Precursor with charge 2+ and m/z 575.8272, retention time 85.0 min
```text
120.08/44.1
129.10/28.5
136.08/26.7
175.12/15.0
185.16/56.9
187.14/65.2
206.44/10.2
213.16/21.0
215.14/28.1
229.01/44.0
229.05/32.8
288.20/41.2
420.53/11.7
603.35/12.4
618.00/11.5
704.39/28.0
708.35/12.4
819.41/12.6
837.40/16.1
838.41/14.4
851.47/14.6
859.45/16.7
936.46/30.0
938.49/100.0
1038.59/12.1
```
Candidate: LVSFTLSDLR
Certainty: confident
Alternative assignments: nothing close
PTMs: none
Elemental formula: C52H87N13O16
Monoisotopic mass: 1149.6394 Da
Intensity explained: 60%
Bond coverage: 6 of 9
Protein: E3 ubiquitin-protein ligase HECW2 (HECW2, Q9P2P5)
Protein positions: 184-193
Species: Homo sapiens
Neutral mass: 1149.640 Da
Stretches of unproven order: L1-V2, L6-D8
Fragment ions:
m/z 120.08: Imm-F
m/z 175.12: y(1)
m/z 185.16: a(2)
m/z 187.14: int(TL-CO)
m/z 213.16: b(2)
m/z 215.14: int(TL)
m/z 288.20: y(2)
m/z 603.35: y(5)
m/z 704.39: y(6)
m/z 851.47: y(7)
m/z 938.49: y(8)

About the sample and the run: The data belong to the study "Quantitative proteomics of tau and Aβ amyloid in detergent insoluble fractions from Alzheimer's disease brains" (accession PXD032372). Biological source: Homo sapiens. Sample details: material: frontal cortex; clinical group: Alzheimer's disease. Digested with trypsin. Spectra were acquired by HCD fragmentation; the instrument was Orbitrap Eclipse.